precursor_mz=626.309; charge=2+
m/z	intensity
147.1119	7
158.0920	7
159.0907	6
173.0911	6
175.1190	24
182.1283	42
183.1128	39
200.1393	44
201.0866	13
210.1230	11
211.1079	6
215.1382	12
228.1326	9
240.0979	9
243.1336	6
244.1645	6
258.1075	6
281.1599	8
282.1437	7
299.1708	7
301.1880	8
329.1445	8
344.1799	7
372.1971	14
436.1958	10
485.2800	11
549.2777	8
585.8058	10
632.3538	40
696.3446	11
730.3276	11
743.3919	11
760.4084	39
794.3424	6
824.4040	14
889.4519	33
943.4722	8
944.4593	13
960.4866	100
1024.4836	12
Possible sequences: {"QVAEQFLNM(ox)R": "firm"}
Mods: oxidation on M9 | Molecular formula: C53H86N16O17S | Calculated monoisotopic mass: 1250.6078 Da | Intensity explained: 59% | Cleavages seen: 7 of 9 | Protein: Cytochrome b-c1 complex subunit 2, mitochondrial (UQCRC2, P22695) | Location: 232-241
Peak assignments: 175.12 y1 +R, 436.20 y3 +NM(ox), 549.28 y4 +L, 696.34 y5 +F, 824.40 y6 +Q, 1024.48 y8 +AE, 228.13 b2 +QV, 299.17 b3 +A, 158.09 y1-NH3, 372.20 y3-CH4SO, 485.28 y4-CH4SO, 760.41 y6-CH4SO, 889.45 y7-CH4SO, 960.49 y8-CH4SO, 210.12 b2-H2O, 211.11 b2-NH3, 281.16 b3-H2O, 282.14 b3-NH3, 200.14 a2, 329.14 AEQ internal

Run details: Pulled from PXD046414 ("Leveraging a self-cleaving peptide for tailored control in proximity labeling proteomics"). Source species: Homo sapiens. enzyme=trypsin. Run on Q Exactive HF. Charge deconvolution was applied to those fragments whose charge was readable.